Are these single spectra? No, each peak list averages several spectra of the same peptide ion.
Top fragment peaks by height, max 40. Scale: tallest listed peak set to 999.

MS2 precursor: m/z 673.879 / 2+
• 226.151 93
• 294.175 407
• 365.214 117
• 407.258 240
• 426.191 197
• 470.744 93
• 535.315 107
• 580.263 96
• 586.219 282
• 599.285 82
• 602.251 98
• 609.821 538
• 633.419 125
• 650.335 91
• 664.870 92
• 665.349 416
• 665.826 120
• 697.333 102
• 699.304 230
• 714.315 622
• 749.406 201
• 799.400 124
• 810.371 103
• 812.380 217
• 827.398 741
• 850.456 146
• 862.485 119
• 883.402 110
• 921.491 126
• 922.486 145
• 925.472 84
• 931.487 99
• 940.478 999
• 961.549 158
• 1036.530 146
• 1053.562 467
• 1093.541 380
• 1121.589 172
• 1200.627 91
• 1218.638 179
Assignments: y(2) = 294.175, y(3) = 407.258, y(5) = 633.419, y(7) = 862.485, y(8) = 961.549, y(9) = 1121.589, y(10) = 1218.638, y(10) 2+ = 609.821, b(2) = 226.151, b(5) = 599.285, b(6) = 714.315, b(7) = 827.398, b(8) = 940.478, b(8) 2+ = 470.744, b(9) = 1053.562, b(10) = 1200.627, b(7)-NH3 = 810.371, b(8)-H2O = 922.486, b(9)-NH3 = 1036.530, a(7) = 799.400, parent-H2O 2+ = 664.870, parent-NH3 2+ = 665.349, internal PC[+57.0215]VND = 586.219, internal PC[+57.0215]VNDI = 699.304
First choice: KPC[+57.0215]VNDIIIFK
Posterior probability: 0.99
PTMs: carbamidomethylation on C3; Explained intensity: 74%; Backbone bonds with an ion: 10 of 10

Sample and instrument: The sample derives from Zea mays. Fragmentation mode: CID.